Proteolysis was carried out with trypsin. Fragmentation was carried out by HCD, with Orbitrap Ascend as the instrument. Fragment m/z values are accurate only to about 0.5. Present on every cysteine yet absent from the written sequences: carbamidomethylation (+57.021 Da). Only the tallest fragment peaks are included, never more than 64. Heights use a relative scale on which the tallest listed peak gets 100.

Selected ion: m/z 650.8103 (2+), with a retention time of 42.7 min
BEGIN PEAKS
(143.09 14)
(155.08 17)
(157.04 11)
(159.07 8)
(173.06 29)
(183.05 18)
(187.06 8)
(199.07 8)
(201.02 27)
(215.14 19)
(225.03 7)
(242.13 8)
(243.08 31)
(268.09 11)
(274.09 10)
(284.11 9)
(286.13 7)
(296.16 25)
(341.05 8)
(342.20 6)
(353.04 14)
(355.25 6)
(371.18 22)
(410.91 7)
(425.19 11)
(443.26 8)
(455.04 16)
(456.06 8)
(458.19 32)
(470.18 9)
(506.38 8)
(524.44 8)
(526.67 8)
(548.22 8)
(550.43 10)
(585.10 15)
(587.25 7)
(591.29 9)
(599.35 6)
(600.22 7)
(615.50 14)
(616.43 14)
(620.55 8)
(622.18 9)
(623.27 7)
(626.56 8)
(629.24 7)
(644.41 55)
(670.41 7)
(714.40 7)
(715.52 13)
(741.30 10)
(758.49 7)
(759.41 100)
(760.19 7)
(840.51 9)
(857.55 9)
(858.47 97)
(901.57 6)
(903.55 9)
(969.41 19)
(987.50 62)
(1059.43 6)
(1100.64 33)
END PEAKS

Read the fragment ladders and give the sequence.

The neutral mass calculated from the precursor m/z 650.8103 and charge 2+ is 1299.606 Da.

y ladder (C-terminus first), start = water + proton (19.018):
y 155.08: +136.06 = residues not identified by this step
y 284.11: +129.03 = E
y 371.18: +87.07 = S
y 458.19: +87.01 = S
y 644.41: +186.22 = W
y 759.41: +115.00 = D
y 858.47: +99.06 = V
y 987.50: +129.03 = E
y 1100.64: +113.14 = L/I
Whole peptide (MH+) minus the last y ion: 199.97 = tentatively A + E, or L/I + S, or T + V, order unknown

b series, read from the N-terminus, starting from a proton (1.007):
b2 201.02: +200.01 = tentatively A + E, or L/I + S, or T + V, order unknown
b4 443.26: +242.24 = tentatively E + L/I, or K/Q + N, order unknown

These steps get as far as [gap 200.01]LEVDWSSE[gap 136.06], leaving the gaps open. L is written for L/I.

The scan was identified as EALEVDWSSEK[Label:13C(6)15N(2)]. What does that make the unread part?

- EA: calculated 200.080, observed 200.01
- K[Label:13C(6)15N(2)]: calculated 136.109, observed 136.06
Its calculated mass is 1299.607 Da, and the precursor gives 1299.606.

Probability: 0.99
Peaks accounted for: 155.08 = y1+, 159.07 = Imm-W, 173.06 = a2+, 183.05 = b2-H2O+, 201.02 = b2+, 284.11 = y2+, 286.13 = a3+, 296.16 = b3-H2O+, 371.18 = y3+, 425.19 = b4-H2O+, 443.26 = b4+, 458.19 = y4+, 524.44 = b5-H2O+, 644.41 = y5+, 741.30 = y6-H2O+, 759.41 = y6+, 840.51 = y7-H2O+, 858.47 = y7+, 969.41 = y8-H2O+, 987.50 = y8+, 1100.64 = y9+